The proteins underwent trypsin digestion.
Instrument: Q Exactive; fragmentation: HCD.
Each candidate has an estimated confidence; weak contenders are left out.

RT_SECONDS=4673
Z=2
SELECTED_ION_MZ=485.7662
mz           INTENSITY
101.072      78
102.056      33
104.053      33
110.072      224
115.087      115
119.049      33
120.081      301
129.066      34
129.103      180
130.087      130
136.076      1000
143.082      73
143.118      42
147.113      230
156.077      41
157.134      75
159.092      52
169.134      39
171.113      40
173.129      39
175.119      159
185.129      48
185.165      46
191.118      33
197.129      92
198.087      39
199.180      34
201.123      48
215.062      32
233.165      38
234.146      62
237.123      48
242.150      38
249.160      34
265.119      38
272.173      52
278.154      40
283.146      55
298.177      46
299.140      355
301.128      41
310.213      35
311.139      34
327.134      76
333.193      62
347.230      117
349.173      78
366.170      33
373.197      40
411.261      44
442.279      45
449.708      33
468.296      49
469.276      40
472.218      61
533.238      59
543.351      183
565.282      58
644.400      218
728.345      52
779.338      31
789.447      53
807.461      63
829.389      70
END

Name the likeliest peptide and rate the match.
YYTPVLSK - 99%

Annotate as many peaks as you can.
* 129.103 = y1-H2O
* 130.087 = y1-NH3
* 136.076 = Y immonium
* 147.113 = y1
* 169.134 = int PV-CO
* 173.129 = int LS-CO
* 197.129 = int PV
* 201.123 = int LS
* 234.146 = y2
* 237.123 = int YT-CO
* 265.119 = int YT
* 298.177 = int TPV
* 299.140 = a2
* 310.213 = int PVL
* 327.134 = b2
* 347.230 = y3
* 411.261 = int TPVL
* 543.351 = y5
* 644.400 = y6
* 789.447 = y7-H2O
* 807.461 = y7

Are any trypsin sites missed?
There are none.

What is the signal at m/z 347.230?
m/z 347.230: y3, the last 3 residues (LSK), charge 1+.

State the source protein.
Signal transducer and activator of transcription (STAT5B, B9VVJ4, Gallus gallus), residues 682 to 689.